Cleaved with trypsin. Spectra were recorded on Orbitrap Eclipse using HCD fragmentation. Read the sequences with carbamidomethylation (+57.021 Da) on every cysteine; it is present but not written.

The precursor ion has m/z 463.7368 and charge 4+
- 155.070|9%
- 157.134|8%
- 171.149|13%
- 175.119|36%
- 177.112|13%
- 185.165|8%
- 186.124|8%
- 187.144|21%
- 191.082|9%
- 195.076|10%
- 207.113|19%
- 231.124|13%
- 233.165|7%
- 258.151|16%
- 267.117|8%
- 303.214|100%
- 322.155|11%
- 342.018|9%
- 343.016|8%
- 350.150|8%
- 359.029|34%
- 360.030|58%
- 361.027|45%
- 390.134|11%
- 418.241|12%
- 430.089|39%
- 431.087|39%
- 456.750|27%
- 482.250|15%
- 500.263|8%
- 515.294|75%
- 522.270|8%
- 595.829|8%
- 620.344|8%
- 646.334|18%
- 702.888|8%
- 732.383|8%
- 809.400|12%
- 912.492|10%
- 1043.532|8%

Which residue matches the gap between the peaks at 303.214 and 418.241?
The residue matching the gap of 115.027 is aspartate (D), residue mass 115.027.

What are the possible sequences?
SFKHLALDMYMPDKR
Conf.: 0.99

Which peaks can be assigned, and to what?
303.214 = y(2); 515.294 = y(4); 175.119 = y(1); 456.750 = b(8) 2+; 207.113 = a(2); 646.334 = y(5); 258.151 = y(4) 2+; 482.250 = b(4)-H2O; 418.241 = y(3); 809.400 = y(6); 912.492 = b(8); 1043.532 = b(9); 500.263 = b(4); 522.270 = b(9) 2+